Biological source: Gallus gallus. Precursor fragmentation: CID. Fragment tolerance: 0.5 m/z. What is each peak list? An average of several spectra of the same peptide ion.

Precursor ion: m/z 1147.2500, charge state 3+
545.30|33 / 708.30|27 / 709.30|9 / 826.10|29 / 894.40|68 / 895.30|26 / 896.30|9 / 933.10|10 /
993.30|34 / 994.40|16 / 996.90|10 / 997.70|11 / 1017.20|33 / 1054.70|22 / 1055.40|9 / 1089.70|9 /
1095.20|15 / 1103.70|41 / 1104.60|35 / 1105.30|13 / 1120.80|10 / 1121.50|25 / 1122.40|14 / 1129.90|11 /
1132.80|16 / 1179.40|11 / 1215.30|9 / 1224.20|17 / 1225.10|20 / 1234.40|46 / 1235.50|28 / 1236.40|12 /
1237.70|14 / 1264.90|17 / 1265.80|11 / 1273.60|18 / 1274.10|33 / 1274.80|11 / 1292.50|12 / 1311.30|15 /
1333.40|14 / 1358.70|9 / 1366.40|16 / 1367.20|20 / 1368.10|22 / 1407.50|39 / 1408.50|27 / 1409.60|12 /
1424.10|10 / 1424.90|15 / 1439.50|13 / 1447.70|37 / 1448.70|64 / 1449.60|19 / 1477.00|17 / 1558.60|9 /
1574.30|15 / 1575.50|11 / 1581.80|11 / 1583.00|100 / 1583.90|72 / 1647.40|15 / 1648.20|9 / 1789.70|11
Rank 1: MFGQELLFGRLDKDTLQNVLQVWYGPDEK (0.99)
Modifications: none | Monoisotopic mass: 3438.7282 Da | Intensity explained: 60% | Backbone bonds with an ion: 18 of 28 | Source protein: Vitellogenin-1 (VTG1, P87498) | Protein positions: 733-761 | Organism: Gallus gallus
Identified fragments: {"b(27)^2": 1583.00, "y(7)": 894.40, "b(24)^2": 1448.70, "y(10)": 1234.40, "b(19)^2": 1103.70, "y(12)": 1447.70, "y(8)": 993.30, "y(17)^2": 1017.20, "b(22)^2": 1274.10, "y(5)": 545.30, "b(14)^2": 826.10, "y(10) M+1": 1235.50, "y(6)": 708.30, "y(7) M+1": 895.30, "y(9)": 1121.50, "y(23)^2": 1368.10, "b(23)^2": 1367.20, "b(21)^2": 1224.20, "b(25)^2": 1477.00, "y(8) M+1": 994.40, "y(22)^2": 1311.30, "b(28)^2": 1647.40, "y(21)^2": 1237.70, "y(9) M+1": 1122.40, "y(27)^2": 1581.80, "y(24)^2": 1424.10, "b(17)^2": 996.90, "b(16)^2": 933.10, "y(23)-H2O^2 or b(23)-NH3^2": 1358.70, "b(21)-H2O^2": 1215.30, "y(6) M+1": 709.30}